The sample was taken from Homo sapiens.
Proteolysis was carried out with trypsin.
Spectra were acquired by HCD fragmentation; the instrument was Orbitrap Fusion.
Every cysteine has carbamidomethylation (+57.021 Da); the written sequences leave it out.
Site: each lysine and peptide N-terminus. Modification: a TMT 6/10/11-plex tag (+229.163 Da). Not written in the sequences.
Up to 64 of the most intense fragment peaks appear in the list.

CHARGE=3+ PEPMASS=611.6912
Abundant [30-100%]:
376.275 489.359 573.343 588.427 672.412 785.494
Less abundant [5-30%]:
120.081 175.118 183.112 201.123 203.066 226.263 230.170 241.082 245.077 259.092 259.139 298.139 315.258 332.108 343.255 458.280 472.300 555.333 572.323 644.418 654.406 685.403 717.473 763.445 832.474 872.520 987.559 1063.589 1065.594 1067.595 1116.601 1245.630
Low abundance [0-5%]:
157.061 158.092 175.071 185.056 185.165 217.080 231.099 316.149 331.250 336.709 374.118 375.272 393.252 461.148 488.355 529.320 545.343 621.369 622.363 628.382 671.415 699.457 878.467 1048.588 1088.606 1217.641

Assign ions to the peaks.
y2 = 489.359, y1 = 376.275, b4 = 672.412, b3 = 573.343, b5 = 785.494, y3 = 588.427, intact tag = 230.170, b7 = 987.559, int(SD) = 203.066, b2 = 472.300, a4 = 644.418, b8 = 1116.601, int(DE) = 245.077, b1 = 343.255, y4 = 717.473, b6 = 872.520, b4-H2O = 654.406, b3-H2O = 555.333, int(SDE) = 332.108, y8-H2O^2+ = 572.323, int(EE) = 259.092, int(TV) = 201.123, b9 = 1245.630, a1 = 315.258, int(TV-H2O) = 183.112, int(EE-H2O) = 241.082, int(ISD-H2O) = 298.139, int(SD-CO) = 175.071, y7 = 1048.588, int(DE-CO) = 217.080, int(SDEE) = 461.148, int(SD-H2O) = 185.056, a9 = 1217.641, a8 = 1088.606, int(ISD) = 316.149, int(ET) = 231.099, a3 = 545.343, y9-NH3^2+ = 622.363, y4-H2O = 699.457, int(DEE) = 374.118

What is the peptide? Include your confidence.
IETVISDEEVIK
Match probability: 0.99
Competing matches: none

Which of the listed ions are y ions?
y1, y2, y3, y4 and y7.

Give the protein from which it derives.
Nucleolar protein 11 (NOL11, Q9H8H0), residues 143 to 154.

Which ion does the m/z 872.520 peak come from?
The peak at m/z 872.520 is assigned to b6, which represents the first 6 residues (IETVIS), charge 1+.

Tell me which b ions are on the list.
b1, b2, b3, b4, b5, b6, b7, b8 and b9.